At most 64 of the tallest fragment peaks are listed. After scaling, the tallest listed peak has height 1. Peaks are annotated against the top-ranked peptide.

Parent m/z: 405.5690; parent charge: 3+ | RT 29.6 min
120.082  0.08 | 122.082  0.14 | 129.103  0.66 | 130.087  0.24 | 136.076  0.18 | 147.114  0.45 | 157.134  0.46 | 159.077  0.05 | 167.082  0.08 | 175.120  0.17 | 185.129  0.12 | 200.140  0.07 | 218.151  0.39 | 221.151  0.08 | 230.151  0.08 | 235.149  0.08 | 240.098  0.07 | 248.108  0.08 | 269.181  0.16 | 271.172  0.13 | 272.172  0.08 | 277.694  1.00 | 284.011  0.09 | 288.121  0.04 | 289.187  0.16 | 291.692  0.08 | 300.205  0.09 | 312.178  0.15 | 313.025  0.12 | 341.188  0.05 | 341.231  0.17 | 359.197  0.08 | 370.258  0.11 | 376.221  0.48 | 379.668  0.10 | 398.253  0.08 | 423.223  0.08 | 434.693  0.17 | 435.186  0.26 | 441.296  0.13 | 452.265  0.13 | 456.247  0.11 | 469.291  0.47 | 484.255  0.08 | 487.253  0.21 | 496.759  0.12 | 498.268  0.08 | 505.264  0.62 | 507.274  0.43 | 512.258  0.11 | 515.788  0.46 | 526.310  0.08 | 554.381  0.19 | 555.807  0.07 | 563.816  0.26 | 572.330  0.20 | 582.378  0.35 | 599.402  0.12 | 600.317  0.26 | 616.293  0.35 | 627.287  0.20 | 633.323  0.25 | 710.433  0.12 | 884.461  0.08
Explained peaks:
ion	m/z
y1 +K	147.114
y2 +A	218.151
y3 +A	289.187
y4 +S	376.221
y5 +E	505.264
y6 +Q	633.323
y9^2 +RQL	515.788
b2 +LA	185.129
b3 +R	341.231
b4 +Q	469.291
b4^2	235.149
b5 +L	582.378
b5^2	291.692
b6 +Q	710.433
y1-18	129.103
y1-17	130.087
y2-18	200.140
y4-17	359.197
y5-18	487.253
y6-17	616.293
y9-17^2	507.274
b4-17	452.265
a2	157.134
a4	441.296
a5	554.381
internal-SA	159.077
internal-ESA	288.121
internal-RQL	398.253
internal-RQLQ	526.310
Sequences that fit:
* LARQLQESAAK 99%
Modified residues: none | Calculated monoisotopic mass: 1213.6779 Da | Error: +6.0 ppm | Intensity explained: 58% | Backbone bonds with an ion: 9 of 10 | Residues whose order the peaks leave open: L1-A2

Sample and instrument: Species: Homo sapiens. The method of fragmentation was HCD.